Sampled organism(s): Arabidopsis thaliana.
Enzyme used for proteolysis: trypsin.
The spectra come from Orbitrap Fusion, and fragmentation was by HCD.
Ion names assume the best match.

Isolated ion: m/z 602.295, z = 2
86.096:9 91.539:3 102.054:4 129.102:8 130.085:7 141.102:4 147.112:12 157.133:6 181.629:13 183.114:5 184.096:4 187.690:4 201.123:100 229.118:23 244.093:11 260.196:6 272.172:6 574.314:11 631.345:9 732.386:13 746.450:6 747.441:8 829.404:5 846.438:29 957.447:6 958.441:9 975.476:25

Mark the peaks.
imm L/I = 86.096 | imm E = 102.054 | y1-H2O = 129.102 | y1-NH3 = 130.085 | y1 = 147.112 | a2 = 201.123 | b2 = 229.118 | int(EN) = 244.093 | y2 = 260.196 | y5 = 631.345 | y6 = 732.386 | y7-NH3 = 829.404 | y7 = 846.438 | y8-NH3 = 958.441 | y8 = 975.476

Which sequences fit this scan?
DLENTNQELK
Certainty: 99%

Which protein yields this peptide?
Small ribosomal subunit protein eS7z (RPS7A, Q9C514), residues 29 to 38; it is shared, with other genes numbering 3.

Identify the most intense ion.
The peak at m/z 201.123 is assigned to a2, which represents the first 2 residues (DL), charge 1+, minus CO.

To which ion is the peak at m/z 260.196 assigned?
m/z 260.196, ion y2, the last 2 residues (LK), charge 1+.

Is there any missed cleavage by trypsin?
Missed cleavages: none.